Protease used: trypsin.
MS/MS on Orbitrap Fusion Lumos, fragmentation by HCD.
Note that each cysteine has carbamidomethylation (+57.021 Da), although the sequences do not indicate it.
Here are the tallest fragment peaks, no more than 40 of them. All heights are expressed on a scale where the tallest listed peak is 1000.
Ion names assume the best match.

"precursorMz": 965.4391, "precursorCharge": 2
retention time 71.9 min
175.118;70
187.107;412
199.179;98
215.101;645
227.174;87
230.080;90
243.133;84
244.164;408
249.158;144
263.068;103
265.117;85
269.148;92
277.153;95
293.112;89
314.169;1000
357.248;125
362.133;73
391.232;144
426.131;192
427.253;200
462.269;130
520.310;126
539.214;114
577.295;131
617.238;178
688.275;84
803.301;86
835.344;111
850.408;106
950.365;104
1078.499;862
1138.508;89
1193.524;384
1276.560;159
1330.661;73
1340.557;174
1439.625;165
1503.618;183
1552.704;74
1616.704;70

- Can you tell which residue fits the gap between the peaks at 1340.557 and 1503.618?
  With a residue mass of 163.063, tyrosine (Y) matches the gap of 163.061.

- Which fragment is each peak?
  187.107 (a(2)); 215.101 (b(2)); 244.164 (y(2)); 249.158 (internal LY-CO); 263.068 (internal M(ox)D); 277.153 (internal LY); 314.169 (b(3)); 391.232 (y(3)); 426.131 (internal YM(ox)D); 427.253 (b(4)); 462.269 (y(4)); 539.214 (internal LYM(ox)D); 577.295 (y(5)); 617.238 (internal PMCLD); 688.275 (internal PMCLDA); 850.408 (y(7)); 1078.499 (y(9)); 1193.524 (y(10)); 1276.560 (y(11)-CH4SO); 1340.557 (y(11)); 1439.625 (y(12)-CH4SO); 1503.618 (y(12)); 1552.704 (y(13)-CH4SO); 1616.704 (y(13))

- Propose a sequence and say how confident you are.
  DVVLYM(ox)DPMCLDAFPK
Est. probability: 99%

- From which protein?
  Glutathione S-transferase class-mu 26 kDa isozyme (P08515, Schistosoma japonicum), residues 160 to 175.

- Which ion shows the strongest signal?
  For m/z 314.169, the assignment is b(3): the first 3 residues (DVV), charge 1+.